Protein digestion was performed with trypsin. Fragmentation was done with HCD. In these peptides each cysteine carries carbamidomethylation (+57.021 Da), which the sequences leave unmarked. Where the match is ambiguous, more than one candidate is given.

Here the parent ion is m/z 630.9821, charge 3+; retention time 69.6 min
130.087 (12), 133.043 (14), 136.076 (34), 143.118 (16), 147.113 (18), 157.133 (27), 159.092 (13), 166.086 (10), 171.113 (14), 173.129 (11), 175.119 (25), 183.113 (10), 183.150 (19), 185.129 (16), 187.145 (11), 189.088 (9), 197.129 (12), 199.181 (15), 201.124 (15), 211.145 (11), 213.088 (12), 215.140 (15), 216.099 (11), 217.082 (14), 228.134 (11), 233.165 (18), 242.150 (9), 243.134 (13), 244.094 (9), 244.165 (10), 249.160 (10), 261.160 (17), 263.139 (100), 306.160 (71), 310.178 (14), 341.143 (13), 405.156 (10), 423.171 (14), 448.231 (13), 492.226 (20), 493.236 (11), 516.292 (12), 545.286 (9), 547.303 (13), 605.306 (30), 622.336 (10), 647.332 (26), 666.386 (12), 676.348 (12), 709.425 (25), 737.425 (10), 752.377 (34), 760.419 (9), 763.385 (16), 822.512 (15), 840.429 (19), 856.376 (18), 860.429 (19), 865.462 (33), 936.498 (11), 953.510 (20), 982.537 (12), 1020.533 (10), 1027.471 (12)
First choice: AIGEQNENVAIFLADMR - probable, 90%
Elemental formula: C81H131N23O27S | Calculated monoisotopic mass: 1889.9305 Da | Bonds covered: 10 of 16 | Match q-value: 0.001 | Measured neutral mass: 1889.924 Da | Order taken from the database: A1-I2, E4-N8, A14-D15
Assignments: 175.119 (y1), 306.160 (y2), 492.226 (y4), 605.306 (y5), 752.377 (y6), 865.462 (y7), 936.498 (y8), 185.129 (b2), 242.150 (b3), 856.376 (b8), 157.133 (a2)